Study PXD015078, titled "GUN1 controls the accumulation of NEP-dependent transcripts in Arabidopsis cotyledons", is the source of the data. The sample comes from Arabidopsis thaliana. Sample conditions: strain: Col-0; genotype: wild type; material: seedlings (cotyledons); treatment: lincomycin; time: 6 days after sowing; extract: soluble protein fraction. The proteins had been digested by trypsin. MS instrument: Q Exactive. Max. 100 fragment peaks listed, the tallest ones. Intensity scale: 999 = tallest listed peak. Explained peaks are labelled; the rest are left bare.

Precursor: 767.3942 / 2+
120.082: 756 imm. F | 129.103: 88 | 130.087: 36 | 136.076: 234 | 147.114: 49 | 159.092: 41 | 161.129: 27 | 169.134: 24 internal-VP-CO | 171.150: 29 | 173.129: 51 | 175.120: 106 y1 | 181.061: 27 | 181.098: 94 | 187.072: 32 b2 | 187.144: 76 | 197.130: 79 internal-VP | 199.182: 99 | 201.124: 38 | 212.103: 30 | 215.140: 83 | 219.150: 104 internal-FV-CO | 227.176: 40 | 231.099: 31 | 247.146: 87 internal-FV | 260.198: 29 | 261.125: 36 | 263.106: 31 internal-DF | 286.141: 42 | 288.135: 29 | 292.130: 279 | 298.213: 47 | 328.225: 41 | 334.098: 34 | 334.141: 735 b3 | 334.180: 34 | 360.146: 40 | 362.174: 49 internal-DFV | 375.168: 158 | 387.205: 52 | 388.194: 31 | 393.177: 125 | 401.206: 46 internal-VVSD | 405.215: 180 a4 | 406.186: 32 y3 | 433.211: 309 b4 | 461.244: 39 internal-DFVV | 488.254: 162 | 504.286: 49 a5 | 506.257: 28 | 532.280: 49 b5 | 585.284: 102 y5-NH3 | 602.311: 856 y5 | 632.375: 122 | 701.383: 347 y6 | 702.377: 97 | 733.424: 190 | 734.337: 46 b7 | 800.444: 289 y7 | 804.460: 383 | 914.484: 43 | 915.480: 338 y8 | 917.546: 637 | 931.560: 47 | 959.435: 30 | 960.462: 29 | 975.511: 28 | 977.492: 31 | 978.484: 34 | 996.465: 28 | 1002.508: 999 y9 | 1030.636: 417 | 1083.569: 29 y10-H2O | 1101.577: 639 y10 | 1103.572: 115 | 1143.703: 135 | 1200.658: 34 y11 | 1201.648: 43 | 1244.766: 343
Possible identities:
1. ADFVVSDVVPVAC(+57.02)R	very strong, 99%
PTMs: carbamidomethylation on C13; Monoisotopic mass: 1532.7657 Da; Mass error: +5.3 ppm; Share of listed intensity explained: 56%; Bonds covered: 10 of 13; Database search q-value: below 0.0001; Observed mass: 1532.774 Da; Order taken from the database: A1-D2, P10-V11, A12-C13